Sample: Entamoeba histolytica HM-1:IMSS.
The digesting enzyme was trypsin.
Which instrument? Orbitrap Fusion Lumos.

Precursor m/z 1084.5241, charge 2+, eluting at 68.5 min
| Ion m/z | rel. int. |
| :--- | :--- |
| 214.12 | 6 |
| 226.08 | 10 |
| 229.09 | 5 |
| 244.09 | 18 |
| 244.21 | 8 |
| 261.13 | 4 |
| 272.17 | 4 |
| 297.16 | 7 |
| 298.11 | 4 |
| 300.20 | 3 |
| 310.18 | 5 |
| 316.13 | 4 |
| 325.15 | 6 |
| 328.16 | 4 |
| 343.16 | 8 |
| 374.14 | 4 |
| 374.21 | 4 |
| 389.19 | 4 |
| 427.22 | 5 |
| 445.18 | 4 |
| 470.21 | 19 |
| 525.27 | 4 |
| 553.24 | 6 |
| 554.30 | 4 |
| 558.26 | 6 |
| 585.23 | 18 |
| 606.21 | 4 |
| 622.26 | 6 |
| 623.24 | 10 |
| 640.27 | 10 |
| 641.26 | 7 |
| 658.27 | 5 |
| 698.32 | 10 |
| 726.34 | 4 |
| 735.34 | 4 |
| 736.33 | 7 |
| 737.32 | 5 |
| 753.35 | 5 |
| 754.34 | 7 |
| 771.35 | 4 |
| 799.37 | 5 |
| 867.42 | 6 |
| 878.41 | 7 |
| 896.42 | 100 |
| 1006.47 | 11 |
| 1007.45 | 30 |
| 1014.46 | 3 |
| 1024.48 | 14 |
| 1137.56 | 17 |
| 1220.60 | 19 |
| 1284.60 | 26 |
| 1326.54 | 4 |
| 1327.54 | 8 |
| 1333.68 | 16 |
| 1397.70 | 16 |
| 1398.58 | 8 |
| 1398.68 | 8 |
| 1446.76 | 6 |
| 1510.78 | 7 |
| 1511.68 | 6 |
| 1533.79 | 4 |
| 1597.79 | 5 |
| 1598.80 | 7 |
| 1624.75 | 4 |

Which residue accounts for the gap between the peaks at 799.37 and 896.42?
Gap: 97.05 | Match: proline (P) | Residue mass: 97.05

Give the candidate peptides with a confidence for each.
ENVNNSLIM(ox)IQPTLDC(cam)YK
Match confidence: secure
Alternatives: n/a

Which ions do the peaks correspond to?
310.18 (y2), 470.21 (y3), 585.23 (y4), 698.32 (y5), 799.37 (y6), 896.42 (y7), 1024.48 (y8), 1137.56 (y9), 1284.60 (y10), 1597.79 (y13), 244.09 (b2), 343.16 (b3), 658.27 (b6), 878.41 (y7-18), 1006.47 (y8-18), 1007.45 (y8-17), 1220.60 (y10-64), 1333.68 (y11-64), 1446.76 (y12-64), 1533.79 (y13-64), 226.08 (b2-18), 325.15 (b3-18), 553.24 (b5-18), 640.27 (b6-18), 641.26 (b6-17), 753.35 (b7-18), 754.34 (b7-17), 867.42 (b8-17), 1014.46 (b9-17), 214.12 (internal NV), 229.09 (internal NN), 261.13 (internal IM(ox)), 298.11 (internal NNS-18), 316.13 (internal NNS), 328.16 (internal NVN), 374.21 (internal LIM(ox)), 389.19 (internal M(ox)IQ), 427.22 (internal PTLD), 1598.80 (y13 M+1)

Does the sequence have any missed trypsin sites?
None were missed.

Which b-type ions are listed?
b2, b3 and b6.

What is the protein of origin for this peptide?
Protein transport protein SEC23 (EHI_175480, A0A8U0WPJ2), residues 577 to 594.